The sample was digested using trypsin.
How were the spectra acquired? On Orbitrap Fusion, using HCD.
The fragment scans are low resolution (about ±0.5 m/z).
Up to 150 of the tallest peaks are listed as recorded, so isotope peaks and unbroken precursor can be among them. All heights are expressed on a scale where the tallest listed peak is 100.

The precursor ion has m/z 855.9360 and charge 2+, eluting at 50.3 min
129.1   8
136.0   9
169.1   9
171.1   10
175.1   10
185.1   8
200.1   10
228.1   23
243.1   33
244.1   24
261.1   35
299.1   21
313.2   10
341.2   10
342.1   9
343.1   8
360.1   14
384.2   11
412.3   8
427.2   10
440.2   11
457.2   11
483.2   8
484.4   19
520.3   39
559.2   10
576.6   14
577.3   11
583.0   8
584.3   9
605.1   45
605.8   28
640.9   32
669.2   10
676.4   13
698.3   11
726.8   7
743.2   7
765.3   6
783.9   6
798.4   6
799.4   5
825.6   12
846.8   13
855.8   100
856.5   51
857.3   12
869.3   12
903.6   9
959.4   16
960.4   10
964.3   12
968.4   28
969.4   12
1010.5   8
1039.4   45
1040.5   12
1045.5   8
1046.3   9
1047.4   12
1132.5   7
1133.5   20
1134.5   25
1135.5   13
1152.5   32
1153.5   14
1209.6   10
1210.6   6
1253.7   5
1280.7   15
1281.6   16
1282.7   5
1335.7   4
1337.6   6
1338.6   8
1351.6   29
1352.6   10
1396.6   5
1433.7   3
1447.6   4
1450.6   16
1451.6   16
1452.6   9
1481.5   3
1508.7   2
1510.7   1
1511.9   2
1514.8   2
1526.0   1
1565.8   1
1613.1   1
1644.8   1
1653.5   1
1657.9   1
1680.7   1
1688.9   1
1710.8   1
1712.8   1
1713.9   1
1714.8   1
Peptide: KDVNPDEAVAIGAAVQGG
Confidence: very high, 99%
Chemical formula: C72H119N21O27; Explained intensity: 41%; Bonds covered: 11 of 17; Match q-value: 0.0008; Stretches of unproven order: K1-N4, P5-D6, Q16-G18
Peak assignments: 243.1 y_3-H2O, 261.1 y_3, 360.1 y_4, 440.2 b_4-NH3, 457.2 b_4, 520.3 b_10++, 559.2 y_7, 640.9 b_13++, 669.2 b_6, 676.4 b_14++, 743.2 y_9, 798.4 b_7, 846.8 precursor-H2O++, 869.3 b_8, 968.4 b_9, 969.4 b_9 13C, 1039.4 b_10, 1040.5 b_10 13C, 1134.5 b_11-H2O, 1152.5 b_11, 1153.5 b_11 13C, 1209.6 b_12, 1210.6 b_12 13C, 1280.7 b_13, 1351.6 b_14, 1352.6 b_14 13C, 1433.7 b_15-NH3, 1450.6 b_15, 1451.6 b_15 13C, 1565.8 y_17-NH3